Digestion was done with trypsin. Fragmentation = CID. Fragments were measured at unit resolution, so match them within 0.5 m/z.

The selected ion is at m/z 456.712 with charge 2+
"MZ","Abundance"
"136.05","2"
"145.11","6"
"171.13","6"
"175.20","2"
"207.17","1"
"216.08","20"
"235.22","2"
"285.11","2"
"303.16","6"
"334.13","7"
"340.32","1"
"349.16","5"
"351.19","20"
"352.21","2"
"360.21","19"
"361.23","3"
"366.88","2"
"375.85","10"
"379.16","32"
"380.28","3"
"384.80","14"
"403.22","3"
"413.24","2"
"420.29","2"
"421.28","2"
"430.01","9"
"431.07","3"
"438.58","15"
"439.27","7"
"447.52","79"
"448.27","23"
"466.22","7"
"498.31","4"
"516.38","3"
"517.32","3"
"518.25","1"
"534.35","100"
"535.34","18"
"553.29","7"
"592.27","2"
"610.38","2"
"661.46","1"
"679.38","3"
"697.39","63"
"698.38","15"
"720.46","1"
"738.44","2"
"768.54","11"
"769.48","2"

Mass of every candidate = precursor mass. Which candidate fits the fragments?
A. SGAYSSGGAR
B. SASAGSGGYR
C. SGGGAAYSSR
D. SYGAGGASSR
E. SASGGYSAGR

A (SGAYSSGGAR). b and y ions that find a matching peak: 17 for A, 5 for B, 7 for C, 8 for D and 8 for E.

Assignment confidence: 0.99
Peak labels: {"y6+": 534.35, "precursor-H2O++": 447.52, "y7+": 697.39, "b4+": 379.16, "b3+": 216.08, "a4+": 351.19, "y4+": 360.21, "y6+ M+1": 535.34, "y7+ M+1": 698.38, "y8++": 384.80, "y8+": 768.54, "y8-H2O++": 375.85, "b6+": 553.29, "b5+": 466.22, "y3+": 303.16, "b2+": 145.11, "y6-NH3+": 517.32, "b4+ M+1": 380.28, "y7-H2O+": 679.38, "y6-H2O+": 516.38, "Y immonium": 136.05, "y9++": 413.24, "b7-H2O+": 592.27, "b9+": 738.44, "y1+": 175.20, "y8+ M+1": 769.48, "y6-NH3+ M+1": 518.25}